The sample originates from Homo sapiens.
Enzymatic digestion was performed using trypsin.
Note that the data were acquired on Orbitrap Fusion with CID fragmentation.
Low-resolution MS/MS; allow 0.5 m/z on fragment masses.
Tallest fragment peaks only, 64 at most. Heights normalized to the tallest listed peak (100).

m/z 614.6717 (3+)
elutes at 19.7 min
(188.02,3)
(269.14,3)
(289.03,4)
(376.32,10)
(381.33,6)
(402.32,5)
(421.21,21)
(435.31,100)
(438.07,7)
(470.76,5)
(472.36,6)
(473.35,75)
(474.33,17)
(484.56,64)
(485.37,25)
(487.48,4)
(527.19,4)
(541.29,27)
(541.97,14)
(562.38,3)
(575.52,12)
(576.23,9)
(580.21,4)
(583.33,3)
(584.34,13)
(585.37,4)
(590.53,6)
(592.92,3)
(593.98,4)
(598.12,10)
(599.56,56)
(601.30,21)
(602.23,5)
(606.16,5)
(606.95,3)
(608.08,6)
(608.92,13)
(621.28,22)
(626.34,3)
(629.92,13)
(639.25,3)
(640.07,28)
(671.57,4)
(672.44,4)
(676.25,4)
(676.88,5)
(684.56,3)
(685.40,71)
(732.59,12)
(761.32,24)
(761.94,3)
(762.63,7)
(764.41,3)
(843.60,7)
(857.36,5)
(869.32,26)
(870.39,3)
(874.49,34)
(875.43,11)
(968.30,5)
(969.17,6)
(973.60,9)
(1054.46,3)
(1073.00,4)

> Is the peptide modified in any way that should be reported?
Yes, a TMT 6/10/11-plex tag on the N-terminus, carbamidomethylation on C8 and a TMT 6/10/11-plex tag on K11.

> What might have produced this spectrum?
(+229.16)-LEEMHVLC(+57.02)QPK(+229.16), 99%

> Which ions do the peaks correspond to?
376.32 is y1, 473.35 is y2, 761.32 is y4, 381.33 is y4++, 874.49 is y5, 973.60 is y6, 487.48 is y6++, 472.36 is b2, 732.59 is b4, 869.32 is b5, 435.31 is b5++, 484.56 is b6++, 541.29 is b7++, 685.40 is b9++, 584.34 is y3-NH3, 601.30 is y3 or b3, 621.28 is y8++ or b8++, 608.92 is p-H2O+++, 474.33 is y2 iso1, 585.37 is y3-NH3 iso1, 870.39 is b5 iso1, 875.43 is y5 iso1

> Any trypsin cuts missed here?
The peptide contains none.